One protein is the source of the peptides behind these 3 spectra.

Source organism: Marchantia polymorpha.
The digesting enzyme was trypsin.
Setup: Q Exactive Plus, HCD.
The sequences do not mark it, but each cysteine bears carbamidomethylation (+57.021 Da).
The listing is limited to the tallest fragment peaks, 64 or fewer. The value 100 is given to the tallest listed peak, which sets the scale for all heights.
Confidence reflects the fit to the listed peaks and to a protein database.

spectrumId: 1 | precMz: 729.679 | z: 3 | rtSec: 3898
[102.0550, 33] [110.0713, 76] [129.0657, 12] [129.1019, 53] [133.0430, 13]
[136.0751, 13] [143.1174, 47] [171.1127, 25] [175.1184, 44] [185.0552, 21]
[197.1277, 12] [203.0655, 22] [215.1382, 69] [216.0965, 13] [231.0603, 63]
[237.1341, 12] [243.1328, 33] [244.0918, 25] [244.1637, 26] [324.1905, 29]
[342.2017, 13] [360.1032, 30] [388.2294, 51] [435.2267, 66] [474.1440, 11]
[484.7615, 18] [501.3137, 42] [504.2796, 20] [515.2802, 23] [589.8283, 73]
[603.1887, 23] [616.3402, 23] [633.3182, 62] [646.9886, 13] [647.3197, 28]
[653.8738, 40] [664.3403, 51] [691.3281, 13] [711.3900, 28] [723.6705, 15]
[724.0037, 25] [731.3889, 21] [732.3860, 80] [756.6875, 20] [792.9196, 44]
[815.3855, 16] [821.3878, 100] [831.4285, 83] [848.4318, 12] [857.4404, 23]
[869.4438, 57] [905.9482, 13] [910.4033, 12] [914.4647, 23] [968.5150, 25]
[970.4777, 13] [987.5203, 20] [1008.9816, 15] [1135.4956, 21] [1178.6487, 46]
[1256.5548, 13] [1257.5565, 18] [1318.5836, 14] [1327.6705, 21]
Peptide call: DDENEYDKPIVHVESIER
Confidence in the match: confident
Explained peaks:
mz,ion
175.1184,y1 +R
504.2796,y4 +SIE
633.3182,y5 +E
732.3860,y6 +V
869.4438,y7 +H
435.2267,y7++
968.5150,y8 +V
484.7615,y8++
1178.6487,y10 +PI
589.8283,y10++
653.8738,y11++ +K
711.3900,y12++ +D
792.9196,y13++ +Y
857.4404,y14++ +E
914.4647,y15++ +N
231.0603,b2 +DD
360.1032,b3 +E
474.1440,b4 +N
603.1887,b5 +E
1318.5836,b11
848.4318,y14-H2O++
905.9482,y15-NH3++
970.4777,y16-NH3++
203.0655,a2
723.6705,prec-H2O+++
724.0037,prec-NH3+++
215.1382,internal IE-CO
216.0965,internal EN-CO
237.1341,internal VH
243.1328,internal IE
244.0918,internal EN
102.0550,imm. E
110.0713,imm. H
136.0751,imm. Y

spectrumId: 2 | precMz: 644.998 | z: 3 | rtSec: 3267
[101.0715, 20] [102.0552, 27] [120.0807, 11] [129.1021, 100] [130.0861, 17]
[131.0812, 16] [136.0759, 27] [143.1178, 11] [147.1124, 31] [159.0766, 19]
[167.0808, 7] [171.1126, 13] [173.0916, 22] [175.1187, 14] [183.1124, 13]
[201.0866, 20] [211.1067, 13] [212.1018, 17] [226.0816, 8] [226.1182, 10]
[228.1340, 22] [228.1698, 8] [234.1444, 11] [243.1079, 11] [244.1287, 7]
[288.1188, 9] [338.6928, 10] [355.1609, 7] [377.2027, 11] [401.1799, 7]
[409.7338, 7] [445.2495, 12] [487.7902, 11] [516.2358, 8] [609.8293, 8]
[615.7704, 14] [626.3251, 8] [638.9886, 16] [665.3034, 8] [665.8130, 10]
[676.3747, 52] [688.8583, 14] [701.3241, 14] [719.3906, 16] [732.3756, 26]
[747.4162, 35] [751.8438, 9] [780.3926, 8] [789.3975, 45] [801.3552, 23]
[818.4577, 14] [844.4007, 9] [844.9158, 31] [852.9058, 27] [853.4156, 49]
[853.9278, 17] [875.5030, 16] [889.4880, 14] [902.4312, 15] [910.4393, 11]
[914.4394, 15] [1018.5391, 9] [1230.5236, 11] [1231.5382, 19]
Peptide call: LNQNSSAEDVKAPGVFTR
Confidence in the match: confident
Explained peaks:
mz,ion
175.1187,y1 +R
676.3747,y6
338.6928,y6++
747.4162,y7 +A
875.5030,y8 +K
487.7902,y9++ +V
609.8293,y11++ +ED
688.8583,y13++ +SA
732.3756,y14++ +S
789.3975,y15++ +N
853.4156,y16++ +Q
910.4393,y17++ +N
228.1340,b2 +LN
780.3926,y15-H2O++
844.9158,y16-NH3++
211.1067,b2-NH3
638.9886,prec-H2O+++
226.1182,internal APG
288.1188,internal SAE
101.0715,imm. Q
102.0552,imm. E
120.0807,imm. F

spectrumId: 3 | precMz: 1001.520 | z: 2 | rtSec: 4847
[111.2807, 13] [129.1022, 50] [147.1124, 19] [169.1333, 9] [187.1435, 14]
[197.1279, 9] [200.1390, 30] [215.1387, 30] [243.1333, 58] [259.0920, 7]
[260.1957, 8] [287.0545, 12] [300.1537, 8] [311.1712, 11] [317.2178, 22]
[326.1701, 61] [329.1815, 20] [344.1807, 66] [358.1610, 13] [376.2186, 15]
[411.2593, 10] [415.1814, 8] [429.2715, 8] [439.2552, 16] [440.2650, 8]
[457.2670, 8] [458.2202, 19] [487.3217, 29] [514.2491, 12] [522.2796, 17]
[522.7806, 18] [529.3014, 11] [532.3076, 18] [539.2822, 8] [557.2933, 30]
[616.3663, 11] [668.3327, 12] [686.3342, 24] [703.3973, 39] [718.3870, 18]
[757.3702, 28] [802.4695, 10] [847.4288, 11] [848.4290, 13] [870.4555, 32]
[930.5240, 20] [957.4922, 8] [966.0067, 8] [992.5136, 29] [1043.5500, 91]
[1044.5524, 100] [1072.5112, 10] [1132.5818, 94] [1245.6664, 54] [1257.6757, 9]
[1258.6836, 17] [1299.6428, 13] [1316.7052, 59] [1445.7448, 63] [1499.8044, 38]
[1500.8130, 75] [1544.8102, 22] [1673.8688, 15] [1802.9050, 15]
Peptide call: AKEEVEALSDQVSEGLGLK
Confidence in the match: confident
Explained peaks:
mz,ion
147.1124,y1 +K
260.1957,y2 +L
317.2178,y3 +G
487.3217,y5 +GL
616.3663,y6 +E
703.3973,y7 +S
802.4695,y8 +V
930.5240,y9 +Q
1132.5818,y11 +SD
1245.6664,y12 +L
1316.7052,y13 +A
1445.7448,y14 +E
1544.8102,y15 +V
1673.8688,y16 +E
1802.9050,y17 +E
966.0067,y18++ +K
200.1390,b2 +AK
329.1815,b3 +E
458.2202,b4 +E
557.2933,b5 +V
686.3342,b6 +E
757.3702,b7 +A
870.4555,b8 +L
957.4922,b9 +S
1072.5112,b10 +D
1299.6428,b12 +QV
129.1022,y1-H2O
311.1712,b3-H2O
539.2822,b5-H2O
992.5136,prec-H2O++
259.0920,internal EE
300.1537,internal VEA
358.1610,internal EEV

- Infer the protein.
  Low-temperature-induced 65 kDa protein (AXG93_1921s1000, A0A176WLX3).

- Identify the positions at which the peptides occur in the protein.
  DDENEYDKPIVHVESIER (15-32), LNQNSSAEDVKAPGVFTR (248-265), AKEEVEALSDQVSEGLGLK (266-284).

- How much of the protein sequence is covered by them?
  Of the 321 residues in the protein, the peptides cover 55, or 17%.